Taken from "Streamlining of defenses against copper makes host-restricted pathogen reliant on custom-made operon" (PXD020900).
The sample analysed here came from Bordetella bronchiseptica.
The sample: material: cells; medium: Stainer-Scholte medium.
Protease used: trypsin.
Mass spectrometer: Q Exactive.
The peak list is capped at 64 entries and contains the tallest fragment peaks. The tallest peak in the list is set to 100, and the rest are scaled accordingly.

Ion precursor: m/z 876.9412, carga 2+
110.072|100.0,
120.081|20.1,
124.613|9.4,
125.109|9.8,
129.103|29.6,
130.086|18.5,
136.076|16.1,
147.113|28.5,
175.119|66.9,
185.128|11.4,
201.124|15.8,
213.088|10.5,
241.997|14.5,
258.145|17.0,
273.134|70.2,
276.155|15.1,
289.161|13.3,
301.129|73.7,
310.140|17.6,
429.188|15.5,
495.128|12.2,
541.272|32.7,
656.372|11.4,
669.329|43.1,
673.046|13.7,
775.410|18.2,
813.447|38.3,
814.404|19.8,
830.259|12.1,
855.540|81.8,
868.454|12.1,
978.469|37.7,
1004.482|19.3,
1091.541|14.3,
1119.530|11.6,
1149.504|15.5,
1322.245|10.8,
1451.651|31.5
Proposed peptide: RPTADGAPPDLGETVEK, good, 90%
Modified residues: none | Monoisotopic mass: 1751.8690 Da | Explained intensity: 27% | Bond coverage: 6 of 16 | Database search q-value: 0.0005 | Protein match: Phenylacetate degradation enoyl-CoA hydratase PaaB (paaB, A0ABR4RB98) | Position in protein: 70-86 | Residues the ladder does not order: R1-D5, G6-A7, P8-D10, G12-V15
What each peak is:
147.113: y1
276.155: y2
775.410: y7
541.272: b5
669.329: b7
978.469: b10
1091.541: b11
129.103: y1-H2O
130.086: y1-NH3
258.145: y2-H2O
310.140: internal PPD